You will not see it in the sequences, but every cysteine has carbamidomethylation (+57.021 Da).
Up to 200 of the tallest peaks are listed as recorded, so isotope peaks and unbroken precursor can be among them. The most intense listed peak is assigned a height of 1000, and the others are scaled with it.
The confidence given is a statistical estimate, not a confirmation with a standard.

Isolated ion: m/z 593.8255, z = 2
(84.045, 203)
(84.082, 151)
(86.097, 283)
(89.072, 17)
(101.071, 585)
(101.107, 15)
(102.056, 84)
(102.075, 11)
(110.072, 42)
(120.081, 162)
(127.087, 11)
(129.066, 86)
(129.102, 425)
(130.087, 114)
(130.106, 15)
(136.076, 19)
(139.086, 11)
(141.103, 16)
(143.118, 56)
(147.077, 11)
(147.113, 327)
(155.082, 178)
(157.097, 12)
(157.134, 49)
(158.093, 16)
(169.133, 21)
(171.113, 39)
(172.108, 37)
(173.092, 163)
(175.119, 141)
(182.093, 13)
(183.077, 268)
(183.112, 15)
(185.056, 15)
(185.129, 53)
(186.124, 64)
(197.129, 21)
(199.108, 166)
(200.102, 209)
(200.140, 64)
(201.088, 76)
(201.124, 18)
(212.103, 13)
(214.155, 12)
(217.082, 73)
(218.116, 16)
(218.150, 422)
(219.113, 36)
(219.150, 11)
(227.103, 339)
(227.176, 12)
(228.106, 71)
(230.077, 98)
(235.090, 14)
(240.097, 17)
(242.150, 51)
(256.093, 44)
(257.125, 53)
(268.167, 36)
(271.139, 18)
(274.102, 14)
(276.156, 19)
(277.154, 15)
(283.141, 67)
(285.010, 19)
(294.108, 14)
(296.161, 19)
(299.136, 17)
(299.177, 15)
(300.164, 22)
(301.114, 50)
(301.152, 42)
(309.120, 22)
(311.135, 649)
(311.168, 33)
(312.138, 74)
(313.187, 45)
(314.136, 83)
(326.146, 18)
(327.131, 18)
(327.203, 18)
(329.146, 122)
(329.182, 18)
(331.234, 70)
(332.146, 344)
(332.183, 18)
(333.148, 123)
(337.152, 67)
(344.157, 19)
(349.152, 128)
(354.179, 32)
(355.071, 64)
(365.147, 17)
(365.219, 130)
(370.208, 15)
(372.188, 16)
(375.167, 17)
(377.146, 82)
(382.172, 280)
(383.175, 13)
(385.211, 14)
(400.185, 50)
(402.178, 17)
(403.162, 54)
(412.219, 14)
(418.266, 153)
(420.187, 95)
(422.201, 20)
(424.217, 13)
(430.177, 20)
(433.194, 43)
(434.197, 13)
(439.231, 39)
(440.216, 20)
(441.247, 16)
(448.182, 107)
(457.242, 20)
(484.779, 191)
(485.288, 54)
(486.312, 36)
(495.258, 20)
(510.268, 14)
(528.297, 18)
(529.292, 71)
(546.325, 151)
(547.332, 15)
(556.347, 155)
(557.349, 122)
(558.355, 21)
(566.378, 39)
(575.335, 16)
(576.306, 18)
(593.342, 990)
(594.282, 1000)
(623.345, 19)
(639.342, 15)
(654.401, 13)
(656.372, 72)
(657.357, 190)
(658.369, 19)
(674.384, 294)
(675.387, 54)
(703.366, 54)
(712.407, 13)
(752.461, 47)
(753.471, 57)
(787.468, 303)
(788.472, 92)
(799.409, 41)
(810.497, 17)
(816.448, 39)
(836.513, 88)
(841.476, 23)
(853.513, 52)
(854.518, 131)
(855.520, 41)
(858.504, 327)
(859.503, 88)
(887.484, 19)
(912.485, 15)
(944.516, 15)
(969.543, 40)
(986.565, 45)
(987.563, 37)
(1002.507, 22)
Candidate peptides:
1) EAQALQQSIAK, 0.99
Elemental formula: C50H87N15O18; Calculated mass: 1185.6354 Da; Explained intensity: 51%; Bond coverage: 9 of 10; Source protein: Non-ribosomal peptide synthase/polyketide synthase (MXAN_4299, Q1D4E9); Position in protein: 1056-1066; Stretches of unproven order: E1-A2
Peaks accounted for:
Imm-E-H2O 84.045
Imm-K-NH3 84.082
Imm-L/I 86.097
Imm-Q 101.071
Imm-K 101.107
a1 102.056
Imm-Q 13C 102.075
y1-H2O 129.102
y1-NH3 130.087
y1-H2O 13C 130.106
y1 147.113
internal-AL-CO 157.134
internal-AQ-CO 172.108
a2 173.092
b2-H2O 183.077
internal-AL 185.129
internal-AQ 200.102
y2-H2O 200.140
b2 201.088
y2-NH3 201.124
internal-LQ-CO 214.155
y2 218.150
internal-LQ 242.150
internal-QQ 257.125
internal-AQA 271.139
a3 301.152
b3-H2O 311.135
b3-H2O 13C 312.138
internal-QAL 313.187
internal-QQS-H2O 326.146
b3 329.146
y6-NH3^2 329.182
y3 331.234
internal-QQS 344.157
internal-LQQ 370.208
a4 372.188
b4-H2O 382.172
b4-H2O 13C 383.175
b4 400.185
y4 418.266
internal-QALQ 441.247
internal-LQQS 457.242
y9-H2O^2 484.779
b5-H2O 495.258
y5 546.325
y5 13C 547.332
y6-H2O 656.372
y6-NH3 657.357
y6 674.384
y6 13C 675.387
y7 787.468
y7 13C 788.472
y8-NH3 841.476
y8 858.504
y8 13C 859.503
y9-NH3 969.543
y9 986.565
y9 13C 987.563

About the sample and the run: The origin of the sample is Myxococcus xanthus DK 1622. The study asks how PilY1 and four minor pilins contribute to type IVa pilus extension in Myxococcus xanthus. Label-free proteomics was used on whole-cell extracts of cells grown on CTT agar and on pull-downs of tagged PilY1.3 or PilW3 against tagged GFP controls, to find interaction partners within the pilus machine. Sample conditions: strain: DK1622 derivative. Digestion protease: trypsin. The instrument in this experiment was Q Exactive.